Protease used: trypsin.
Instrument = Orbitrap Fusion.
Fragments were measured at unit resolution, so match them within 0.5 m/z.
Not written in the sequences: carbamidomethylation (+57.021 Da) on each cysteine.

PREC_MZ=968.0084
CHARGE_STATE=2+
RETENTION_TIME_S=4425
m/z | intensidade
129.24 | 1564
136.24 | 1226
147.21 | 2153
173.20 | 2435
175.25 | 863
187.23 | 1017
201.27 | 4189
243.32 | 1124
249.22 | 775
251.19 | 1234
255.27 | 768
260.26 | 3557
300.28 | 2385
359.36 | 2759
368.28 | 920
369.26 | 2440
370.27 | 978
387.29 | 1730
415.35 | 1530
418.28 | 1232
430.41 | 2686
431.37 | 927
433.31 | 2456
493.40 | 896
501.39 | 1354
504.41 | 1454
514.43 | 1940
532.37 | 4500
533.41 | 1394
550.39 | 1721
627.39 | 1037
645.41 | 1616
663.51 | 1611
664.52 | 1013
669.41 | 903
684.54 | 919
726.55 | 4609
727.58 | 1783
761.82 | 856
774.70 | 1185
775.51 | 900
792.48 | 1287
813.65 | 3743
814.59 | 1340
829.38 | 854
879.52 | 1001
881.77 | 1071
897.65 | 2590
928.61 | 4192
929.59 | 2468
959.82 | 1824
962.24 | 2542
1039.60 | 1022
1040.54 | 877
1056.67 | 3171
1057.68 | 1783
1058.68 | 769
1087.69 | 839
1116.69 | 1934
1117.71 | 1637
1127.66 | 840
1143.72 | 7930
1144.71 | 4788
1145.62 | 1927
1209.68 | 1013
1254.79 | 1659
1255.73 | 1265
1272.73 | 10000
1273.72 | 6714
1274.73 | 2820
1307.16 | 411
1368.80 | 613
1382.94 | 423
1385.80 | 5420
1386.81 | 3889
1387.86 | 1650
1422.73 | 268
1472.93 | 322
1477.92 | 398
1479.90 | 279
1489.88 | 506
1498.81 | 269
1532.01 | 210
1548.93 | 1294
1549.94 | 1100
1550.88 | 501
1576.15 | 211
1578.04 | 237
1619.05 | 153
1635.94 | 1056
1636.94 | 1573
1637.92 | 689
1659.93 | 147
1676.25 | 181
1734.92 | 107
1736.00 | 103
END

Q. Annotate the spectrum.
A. 147.21 -> y1 +K, 260.26 -> y2 +L, 359.36 -> y3 +V, 430.41 -> y4 +A, 501.39 -> y5 +A, 726.55 -> y7 +PQ, 813.65 -> y8 +S, 928.61 -> y9 +D, 1056.67 -> y10 +Q, 1143.72 -> y11 +S, 1272.73 -> y12 +E, 1385.80 -> y13 +I, 1548.93 -> y14 +Y, 1635.94 -> y15 +S, 1734.92 -> y16 +V, 201.27 -> b2 +SL, 300.28 -> b3 +V, 387.29 -> b4 +S, 550.39 -> b5 +Y, 663.51 -> b6 +I, 792.48 -> b7 +E, 879.52 -> b8 +S, 1209.68 -> b11 +QDS, 129.24 -> y1-H2O, 243.32 -> y2-NH3, 1039.60 -> y10-NH3, 1368.80 -> y13-NH3, 369.26 -> b4-H2O, 532.37 -> b5-H2O, 645.41 -> b6-H2O, 173.20 -> a2, 1477.92 -> a14, 136.24 -> imm Y, 431.37 -> y4+i, 533.41 -> b5-H2O+i, 727.58 -> y7+i, 814.59 -> y8+i, 929.59 -> y9+i, 1057.68 -> y10+i, 1144.71 -> y11+i, 1273.72 -> y12+i, 1386.81 -> y13+i, 1549.94 -> y14+i, 1736.00 -> y16+i

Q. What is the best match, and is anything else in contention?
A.
1. SLVSYIESQDSPQAAVLK (prob. 0.99)